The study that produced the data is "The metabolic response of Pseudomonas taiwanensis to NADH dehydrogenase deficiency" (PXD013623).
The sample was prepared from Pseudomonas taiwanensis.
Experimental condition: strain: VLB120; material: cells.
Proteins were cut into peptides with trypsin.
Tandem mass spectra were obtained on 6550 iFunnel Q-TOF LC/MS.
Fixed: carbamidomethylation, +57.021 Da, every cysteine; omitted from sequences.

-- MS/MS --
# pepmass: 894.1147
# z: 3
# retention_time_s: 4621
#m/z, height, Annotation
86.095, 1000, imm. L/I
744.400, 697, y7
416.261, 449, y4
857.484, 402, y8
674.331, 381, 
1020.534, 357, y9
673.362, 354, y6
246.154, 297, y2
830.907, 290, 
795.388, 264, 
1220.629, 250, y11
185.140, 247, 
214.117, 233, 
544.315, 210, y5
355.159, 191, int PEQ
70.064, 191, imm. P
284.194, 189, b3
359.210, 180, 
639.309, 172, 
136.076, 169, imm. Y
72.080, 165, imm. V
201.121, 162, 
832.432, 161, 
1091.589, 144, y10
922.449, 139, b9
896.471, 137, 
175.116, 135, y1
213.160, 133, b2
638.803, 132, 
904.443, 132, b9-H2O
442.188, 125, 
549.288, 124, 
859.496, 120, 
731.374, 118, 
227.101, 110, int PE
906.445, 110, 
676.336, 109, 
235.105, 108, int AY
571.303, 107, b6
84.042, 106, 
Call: VLATADYTSPEQAIEAYLAEQGIAR
Est. probability: 99%
Formula: C118H186N30O41
Theoretical neutral mass: 2679.3392 Da
Precursor error: -6.3 ppm
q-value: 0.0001
Measured neutral mass: 2679.322 Da